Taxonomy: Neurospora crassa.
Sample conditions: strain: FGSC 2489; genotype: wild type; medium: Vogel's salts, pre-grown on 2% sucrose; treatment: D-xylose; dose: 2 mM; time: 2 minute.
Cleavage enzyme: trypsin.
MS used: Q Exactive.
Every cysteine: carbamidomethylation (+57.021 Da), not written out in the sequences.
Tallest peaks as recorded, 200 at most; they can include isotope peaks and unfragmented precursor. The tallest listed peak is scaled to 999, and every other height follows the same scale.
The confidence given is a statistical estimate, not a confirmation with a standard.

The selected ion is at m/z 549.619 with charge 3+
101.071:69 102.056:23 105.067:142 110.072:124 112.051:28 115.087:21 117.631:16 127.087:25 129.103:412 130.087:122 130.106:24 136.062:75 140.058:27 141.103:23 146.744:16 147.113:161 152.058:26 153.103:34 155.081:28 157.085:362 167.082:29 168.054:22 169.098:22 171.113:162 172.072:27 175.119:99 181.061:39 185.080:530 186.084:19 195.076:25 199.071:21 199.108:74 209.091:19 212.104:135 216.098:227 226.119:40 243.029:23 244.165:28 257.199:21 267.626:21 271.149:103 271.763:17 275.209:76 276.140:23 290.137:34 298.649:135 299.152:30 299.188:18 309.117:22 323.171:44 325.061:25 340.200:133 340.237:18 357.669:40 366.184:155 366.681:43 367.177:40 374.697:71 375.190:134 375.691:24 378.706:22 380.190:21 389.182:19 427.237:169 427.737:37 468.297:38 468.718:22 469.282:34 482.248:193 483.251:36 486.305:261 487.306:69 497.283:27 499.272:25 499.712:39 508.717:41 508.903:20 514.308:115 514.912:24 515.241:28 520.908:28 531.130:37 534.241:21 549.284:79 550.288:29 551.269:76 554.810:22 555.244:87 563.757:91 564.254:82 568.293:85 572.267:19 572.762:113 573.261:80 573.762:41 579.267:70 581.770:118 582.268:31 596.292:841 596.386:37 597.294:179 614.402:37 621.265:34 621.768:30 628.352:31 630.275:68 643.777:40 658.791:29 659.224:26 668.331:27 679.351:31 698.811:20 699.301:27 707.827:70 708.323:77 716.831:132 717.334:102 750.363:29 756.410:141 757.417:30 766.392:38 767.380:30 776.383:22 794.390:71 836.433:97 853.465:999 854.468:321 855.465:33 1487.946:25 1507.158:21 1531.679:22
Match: RNPNNPTPGANPNKR - very high
Mods: none
Formula: C67H111N27O22
Monoisotopic mass: 1645.8397 Da
Intensity explained: 39%
Bonds covered: 8 of 14
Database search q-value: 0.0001
From protein: TAH-1 (tah-1, U9W375)
Protein positions: 100-114
Organism: Neurospora crassa
Order not shown by the fragments: R1-N2, P3-N4, P6-T7, G9-A10, P12-K14
Explained peaks:
ion	m/z
y8	853.465
b5	596.292
y8 isotope	854.468
b4	482.248
b5 isotope	597.294
y8++	427.237
y7	756.410
b5++	298.649
int(PNK)	340.200
y4	514.308
b2	271.149
y1	175.119
y8-NH3	836.433
a5	568.293
b7	794.390
b5-NH3	579.267
int(PGA)	226.119
a7	766.392
y8++ isotope	427.737
b4 isotope	483.251
b5-NH3++	290.137
y8 2nd isotope	855.465
y5	628.352
y7 isotope	757.417
b5++ isotope	299.152
y4-NH3	497.283
b7-H2O	776.383
y7++	378.706
b7-NH3++	389.182